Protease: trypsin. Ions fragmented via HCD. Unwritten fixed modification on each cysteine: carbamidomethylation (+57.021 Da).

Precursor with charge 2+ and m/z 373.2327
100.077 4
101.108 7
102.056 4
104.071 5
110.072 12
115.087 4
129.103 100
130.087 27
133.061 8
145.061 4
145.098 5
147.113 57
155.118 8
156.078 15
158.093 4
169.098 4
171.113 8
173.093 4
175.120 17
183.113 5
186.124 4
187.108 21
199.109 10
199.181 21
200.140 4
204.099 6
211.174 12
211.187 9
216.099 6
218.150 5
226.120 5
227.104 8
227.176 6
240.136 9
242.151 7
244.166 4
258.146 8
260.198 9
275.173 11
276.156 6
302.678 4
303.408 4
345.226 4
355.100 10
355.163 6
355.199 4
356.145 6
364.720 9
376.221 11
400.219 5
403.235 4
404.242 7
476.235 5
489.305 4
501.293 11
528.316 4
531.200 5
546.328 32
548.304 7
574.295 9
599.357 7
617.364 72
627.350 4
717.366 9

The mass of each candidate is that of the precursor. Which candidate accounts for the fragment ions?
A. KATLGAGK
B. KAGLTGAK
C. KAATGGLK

Candidate B, KAGLTGAK. The counts of b and y ions that match are 6 for A, 10 for B and 6 for C.

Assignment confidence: very strong
Ion assignments: 147.113 = y1 | 218.150 = y2 | 275.173 = y3 | 376.221 = y4 | 489.305 = y5 | 546.328 = y6 | 617.364 = y7 | 200.140 = b2 | 528.316 = b6 | 599.357 = b7 | 129.103 = y1-H2O | 130.087 = y1-NH3 | 258.146 = y3-NH3 | 183.113 = b2-NH3 | 240.136 = b3-NH3 | 101.108 = a1 | 364.720 = p-NH3++ | 242.151 = internal AGL